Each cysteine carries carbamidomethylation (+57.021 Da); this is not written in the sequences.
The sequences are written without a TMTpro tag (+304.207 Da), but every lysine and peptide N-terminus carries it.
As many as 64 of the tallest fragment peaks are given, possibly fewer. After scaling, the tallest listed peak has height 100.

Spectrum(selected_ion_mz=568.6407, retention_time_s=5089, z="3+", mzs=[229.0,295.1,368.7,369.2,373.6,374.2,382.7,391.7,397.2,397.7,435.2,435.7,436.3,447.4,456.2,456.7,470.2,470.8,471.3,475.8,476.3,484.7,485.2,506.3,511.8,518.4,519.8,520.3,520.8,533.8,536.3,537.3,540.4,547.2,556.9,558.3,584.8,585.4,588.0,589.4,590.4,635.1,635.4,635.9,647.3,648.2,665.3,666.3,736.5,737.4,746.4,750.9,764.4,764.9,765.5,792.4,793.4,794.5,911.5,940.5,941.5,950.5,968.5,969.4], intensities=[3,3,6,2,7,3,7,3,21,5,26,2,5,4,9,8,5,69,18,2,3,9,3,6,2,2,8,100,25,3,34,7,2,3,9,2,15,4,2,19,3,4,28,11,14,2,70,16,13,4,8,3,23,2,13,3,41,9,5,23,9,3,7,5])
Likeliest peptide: VNAFGFVETPYR
Posterior probability: 99%
Could also be: n/a
Modifications: only the fixed ones
Chemical formula: C74[13C]7H119N17[15N]2O21
Theoretical neutral mass: 1702.9003 Da
Share of listed intensity explained: 77%
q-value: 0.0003
Organism: Streptomyces formicae
Precursor neutral mass: 1702.900 Da
Order taken from the database: V1-N2, P10-R12
Identified fragments:
| m/z | ion |
|---|---|
| 435.2 | y3 |
| 536.3 | y4 |
| 665.3 | y5 |
| 764.4 | y6 |
| 382.7 | y6++ |
| 911.5 | y7 |
| 456.2 | y7++ |
| 968.5 | y8 |
| 484.7 | y8++ |
| 558.3 | y9++ |
| 518.4 | b2 |
| 589.4 | b3 |
| 736.5 | b4 |
| 793.4 | b5 |
| 397.2 | b5++ |
| 940.5 | b6 |
| 470.8 | b6++ |
| 520.3 | b7++ |
| 635.4 | b9++ |
| 647.3 | y5-H2O |
| 746.4 | y6-H2O |
| 950.5 | y8-H2O |
| 584.8 | b8++ or y10-H2O++ |
| 537.3 | y4 isotope |
| 590.4 | b3 isotope |
| 648.2 | y5-H2O isotope |
| 666.3 | y5 isotope |
| 737.4 | b4 isotope |
| 794.5 | b5 isotope |
| 941.5 | b6 isotope |
| 969.4 | y8 isotope |

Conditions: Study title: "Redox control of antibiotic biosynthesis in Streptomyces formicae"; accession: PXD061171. The biological material was derived from Streptomyces formicae. Experimental condition: material: whole-cell biomass; medium: SFM agar; time: 5 days growth. Protease for the digest: trypsin. For these measurements the instrument was Orbitrap Eclipse and fragmentation was done by CID. Fragments were measured at unit resolution, so match them within 0.5 m/z.